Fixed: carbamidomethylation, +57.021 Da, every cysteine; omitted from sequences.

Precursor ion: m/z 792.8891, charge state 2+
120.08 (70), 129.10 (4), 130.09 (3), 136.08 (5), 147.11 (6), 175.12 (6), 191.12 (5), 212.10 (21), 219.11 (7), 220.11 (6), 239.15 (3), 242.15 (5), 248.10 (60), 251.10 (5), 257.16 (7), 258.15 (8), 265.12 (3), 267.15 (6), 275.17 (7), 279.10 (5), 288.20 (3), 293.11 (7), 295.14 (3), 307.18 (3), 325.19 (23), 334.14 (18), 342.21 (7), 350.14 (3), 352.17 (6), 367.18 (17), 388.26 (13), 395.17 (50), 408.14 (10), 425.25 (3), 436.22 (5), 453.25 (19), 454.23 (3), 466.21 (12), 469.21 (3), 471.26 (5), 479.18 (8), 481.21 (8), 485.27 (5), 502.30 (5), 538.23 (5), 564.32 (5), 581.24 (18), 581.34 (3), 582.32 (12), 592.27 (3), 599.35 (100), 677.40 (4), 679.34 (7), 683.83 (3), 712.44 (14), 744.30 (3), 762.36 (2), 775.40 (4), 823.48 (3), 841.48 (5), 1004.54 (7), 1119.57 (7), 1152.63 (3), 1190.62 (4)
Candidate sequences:
1. [Carbamyl]-GFFADYEIPNLQK (99%)
Modifications: carbamylation on the N-terminus
Elemental formula: C74H105N17O22
Cleavages seen: 11 of 12
Species: Homo sapiens
Measured neutral mass: 1583.764 Da
Ion assignments:
120.08	F immonium
129.10	y(1)-H2O
130.09	y(1)-NH3
136.08	Y immonium
147.11	y(1)
191.12	int(FA-CO)
212.10	int(PN)
219.11	int(FA)
220.11	a(2)
242.15	int(LQ)
248.10	b(2)
251.10	int(DY-CO)
257.16	y(2)-H2O
258.15	y(2)-NH3
265.12	int(YE-CO)
267.15	int(FF-CO)
275.17	y(2)
279.10	int(DY)
293.11	int(YE)
295.14	int(FF)
325.19	int(IPN)
334.14	int(FAD)
350.14	int(ADY)
367.18	a(3)
388.26	y(3)
395.17	b(3)
408.14	int(DYE)
453.25	int(PNLQ)
454.23	int(EIPN)
466.21	b(4)
479.18	int(ADYE)
481.21	int(FFAD)
485.27	y(4)-NH3
502.30	y(4)
581.24	b(5)
582.32	y(5)-NH3
599.35	y(5)
712.44	y(6)
744.30	b(6)
823.48	y(7)-H2O
841.48	y(7)
1004.54	y(8)
1119.57	y(9)

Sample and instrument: The sample derives from Homo sapiens. Recorded for this sample: clinical group: histologically normal; time: adult; material: monocytes; extract: basic reversed-phase peptide fractionation; method: basic reversed-phase fractionation, LTQ Orbitrap Elite; fraction: 23. Enzyme used for proteolysis: trypsin. The fragmentation method was HCD.